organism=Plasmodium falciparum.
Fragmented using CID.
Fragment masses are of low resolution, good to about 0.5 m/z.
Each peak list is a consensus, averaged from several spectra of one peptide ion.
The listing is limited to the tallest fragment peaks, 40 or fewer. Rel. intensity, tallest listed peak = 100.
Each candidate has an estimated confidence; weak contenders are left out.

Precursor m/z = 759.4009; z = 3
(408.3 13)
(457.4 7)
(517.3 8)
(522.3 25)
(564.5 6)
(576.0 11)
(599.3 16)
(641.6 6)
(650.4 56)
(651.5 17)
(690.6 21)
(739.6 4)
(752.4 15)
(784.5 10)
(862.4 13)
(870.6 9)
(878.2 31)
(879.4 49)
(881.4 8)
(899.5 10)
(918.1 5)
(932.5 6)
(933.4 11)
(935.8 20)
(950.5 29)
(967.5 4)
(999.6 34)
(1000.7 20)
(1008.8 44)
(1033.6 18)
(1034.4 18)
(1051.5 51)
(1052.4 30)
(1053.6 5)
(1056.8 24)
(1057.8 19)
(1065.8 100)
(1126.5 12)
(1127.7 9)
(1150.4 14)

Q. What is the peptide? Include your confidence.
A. {"LKDNVTLDNIVTAQTQNFNK": "confident"}

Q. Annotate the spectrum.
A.
408.3 → y_3
522.3 → y_4
576.0 → y_10^2
650.4 → y_5
651.5 → y_5 iso1
784.5 → b_7
862.4 → y_7-NH3
878.2 → b_16^2
879.4 → y_7
881.4 → b_8-H2O
899.5 → b_8
932.5 → y_8-H2O
933.4 → y_8-NH3
950.5 → y_8
999.6 → b_18-H2O^2
1008.8 → b_18^2
1051.5 → y_9
1052.4 → y_9 iso1
1065.8 → b_19^2
1126.5 → b_10
1127.7 → b_10 iso1
1150.4 → y_10

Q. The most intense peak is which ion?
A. m/z 1065.8 is due to b_19^2, that is, the first 19 residues (LKDNVTLDNIVTAQTQNFN), charge 2+.

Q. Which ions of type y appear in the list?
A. y3, y4, y5, y7, y8, y9 and y10.

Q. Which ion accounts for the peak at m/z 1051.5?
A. For m/z 1051.5, the assignment is y_9: the last 9 residues (TAQTQNFNK), charge 1+.